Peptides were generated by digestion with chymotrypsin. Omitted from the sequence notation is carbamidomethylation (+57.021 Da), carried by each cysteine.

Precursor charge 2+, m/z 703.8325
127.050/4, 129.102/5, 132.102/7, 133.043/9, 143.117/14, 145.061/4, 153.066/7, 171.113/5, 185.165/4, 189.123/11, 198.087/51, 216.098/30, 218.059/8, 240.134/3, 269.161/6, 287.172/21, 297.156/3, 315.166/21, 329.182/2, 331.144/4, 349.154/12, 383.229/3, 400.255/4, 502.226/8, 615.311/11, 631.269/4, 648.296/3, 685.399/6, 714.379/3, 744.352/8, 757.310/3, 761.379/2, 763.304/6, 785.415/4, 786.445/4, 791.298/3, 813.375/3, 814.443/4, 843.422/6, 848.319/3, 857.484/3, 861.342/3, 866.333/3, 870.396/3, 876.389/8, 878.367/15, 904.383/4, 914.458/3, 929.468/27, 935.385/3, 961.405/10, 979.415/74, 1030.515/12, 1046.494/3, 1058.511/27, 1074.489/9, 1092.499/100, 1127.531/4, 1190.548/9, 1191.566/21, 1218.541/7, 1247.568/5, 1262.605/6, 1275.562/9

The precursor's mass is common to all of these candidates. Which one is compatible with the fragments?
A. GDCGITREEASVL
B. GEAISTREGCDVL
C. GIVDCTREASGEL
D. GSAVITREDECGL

Chosen: D (GSAVITREDECGL). Tally of matched b and y ions: 2 for A, 2 for B, 4 for C and 17 for D.

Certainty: almost certain
Interpreted peaks: 127.050 b2-H2O; 132.102 y1; 133.043 imm(C(cam)); 145.061 b2; 171.113 y2-H2O; 189.123 y2; 198.087 b3-H2O; 216.098 b3; 218.059 internal-CG; 287.172 a4; 297.156 b4-H2O; 315.166 b4; 331.144 y3-H2O; 349.154 y3; 502.226 internal-TRED; 685.399 b7; 786.445 a8; 814.443 b8; 861.342 y7-NH3; 878.367 y7; 929.468 b9; 961.405 y8-H2O; 979.415 y8; 1030.515 a10; 1058.511 b10; 1074.489 y9-H2O; 1092.499 y9; 1190.548 a11; 1191.566 y10; 1218.541 b11; 1247.568 a12; 1262.605 y11; 1275.562 b12